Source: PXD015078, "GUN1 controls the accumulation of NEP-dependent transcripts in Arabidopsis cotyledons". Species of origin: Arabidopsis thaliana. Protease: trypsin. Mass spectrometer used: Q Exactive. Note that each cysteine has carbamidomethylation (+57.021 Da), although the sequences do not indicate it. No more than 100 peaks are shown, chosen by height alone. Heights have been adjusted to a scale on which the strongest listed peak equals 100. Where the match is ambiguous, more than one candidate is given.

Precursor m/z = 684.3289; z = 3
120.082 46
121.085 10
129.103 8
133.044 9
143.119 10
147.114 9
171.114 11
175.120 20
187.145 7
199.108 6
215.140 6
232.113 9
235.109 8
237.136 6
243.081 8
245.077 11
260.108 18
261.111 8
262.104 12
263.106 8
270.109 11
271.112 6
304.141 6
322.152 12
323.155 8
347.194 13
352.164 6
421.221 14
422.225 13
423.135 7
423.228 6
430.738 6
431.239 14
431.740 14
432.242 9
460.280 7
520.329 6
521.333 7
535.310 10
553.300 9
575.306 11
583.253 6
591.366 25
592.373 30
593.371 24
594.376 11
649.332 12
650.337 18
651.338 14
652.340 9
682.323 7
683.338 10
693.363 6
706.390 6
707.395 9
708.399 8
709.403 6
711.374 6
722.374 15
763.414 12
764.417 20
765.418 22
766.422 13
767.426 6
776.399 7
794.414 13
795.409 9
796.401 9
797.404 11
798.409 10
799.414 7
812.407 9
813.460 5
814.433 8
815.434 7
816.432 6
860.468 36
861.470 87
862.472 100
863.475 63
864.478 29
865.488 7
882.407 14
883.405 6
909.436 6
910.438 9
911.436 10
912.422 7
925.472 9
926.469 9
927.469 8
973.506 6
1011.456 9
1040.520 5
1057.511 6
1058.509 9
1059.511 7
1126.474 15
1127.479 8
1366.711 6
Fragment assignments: 120.082 imm. F; 121.085 imm. F iso1; 129.103 y1-H2O; 133.044 imm. C(cam); 147.114 y1; 171.114 a2; 199.108 b2; 347.194 y3; 423.135 internal-CFD; 460.280 y4; 553.300 b6; 575.306 y5; 693.363 b8-H2O; 711.374 b8; 722.374 y6; 794.414 b9-H2O; 812.407 b9; 882.407 y7; 883.405 y7 iso1; 1011.456 y8; 1040.520 b11; 1126.474 y9; 1127.479 y9 iso1
Suggested sequence: TPPSGIGTTLDECFDIAEK, 0.99
Modified residues: only the fixed ones
Elemental formula: C88H139N21O33S
Error: +4.1 ppm
Explained intensity: 19%
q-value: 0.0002
Observed mass: 2049.965 Da
Order taken from the database: T1-P2, P3-I6, G7-T8, A17-E18